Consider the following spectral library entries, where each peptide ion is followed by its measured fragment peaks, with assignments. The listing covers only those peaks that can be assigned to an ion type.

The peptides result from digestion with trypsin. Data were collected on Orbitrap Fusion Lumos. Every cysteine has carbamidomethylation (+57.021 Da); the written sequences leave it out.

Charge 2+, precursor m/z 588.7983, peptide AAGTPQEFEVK
115.087	539	a2
129.102	112	y1-H2O
130.086	113	y1-NH3
131.081	298	int(GT-CO)
143.081	749	b2
147.113	292	y1
159.076	256	int(GT)
171.112	54	int(TP-CO)
199.107	88	int(TP)
200.102	489	b3
212.102	123	int(AGT-H2O)
226.118	280	int(PQ)
230.113	130	int(AGT)
240.098	65	int(QE-H2O)
246.181	413	y2
256.128	285	int(GTP)
258.108	77	int(QE)
273.155	135	a4
277.117	67	int(EF)
283.139	177	b4-H2O
301.150	296	b4
355.160	305	int(PQE)
357.213	69	y3-H2O
375.222	83	y3
438.726	409	y7²⁺
480.246	57	y8-H2O²⁺
502.229	143	int(PQEF)
508.754	88	y9-H2O²⁺
522.291	203	y4
580.289	87	p-NH3²⁺
631.270	260	int(PQEFE)
651.332	205	y5
730.340	144	int(PQEFEV)
762.365	81	y6-NH3
779.391	147	y6
876.443	999	y7
1034.511	136	y9
Assignment confidence: confident